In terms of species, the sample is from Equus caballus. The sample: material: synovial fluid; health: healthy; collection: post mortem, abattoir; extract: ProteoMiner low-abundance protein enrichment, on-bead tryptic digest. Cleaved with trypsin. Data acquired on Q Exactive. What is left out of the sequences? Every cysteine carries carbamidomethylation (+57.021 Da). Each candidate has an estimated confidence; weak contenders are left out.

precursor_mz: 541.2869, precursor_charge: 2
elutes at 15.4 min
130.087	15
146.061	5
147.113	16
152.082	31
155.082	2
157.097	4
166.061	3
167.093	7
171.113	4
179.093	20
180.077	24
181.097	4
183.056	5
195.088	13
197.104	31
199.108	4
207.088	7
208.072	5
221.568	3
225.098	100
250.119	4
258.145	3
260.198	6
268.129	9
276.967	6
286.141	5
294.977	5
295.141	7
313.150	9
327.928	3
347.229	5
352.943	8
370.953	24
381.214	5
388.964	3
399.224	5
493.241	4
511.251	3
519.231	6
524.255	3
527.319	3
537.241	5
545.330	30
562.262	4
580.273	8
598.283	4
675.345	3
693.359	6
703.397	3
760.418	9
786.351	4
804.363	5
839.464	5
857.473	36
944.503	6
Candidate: HSPGGTPTSIK
Conf.: 99%
PTMs: none
Calculated monoisotopic mass: 1080.5564 Da
Precursor mass error: +2.7 ppm
Intensity explained: 60%
Protein's organism: Equus caballus
Precursor neutral mass: 1080.559 Da
Peak identities: y1-NH3 = 130.087, y1 = 147.113, PG internal = 155.082, TP-CO internal = 171.113, TP-H2O internal = 181.097, a2 = 197.104, TP internal = 199.108, b2-H2O = 207.088, b2 = 225.098, y2 = 260.198, PTS-H2O internal = 268.129, PTS internal = 286.141, PGGT internal = 313.150, y3 = 347.229, PTSI internal = 399.224, PGGTPT internal = 511.251, b6-H2O = 519.231, y5-H2O = 527.319, b6 = 537.241, y5 = 545.330, y7 = 703.397, y8 = 760.418, b9-H2O = 804.363, y9-H2O = 839.464, y9 = 857.473, y10 = 944.503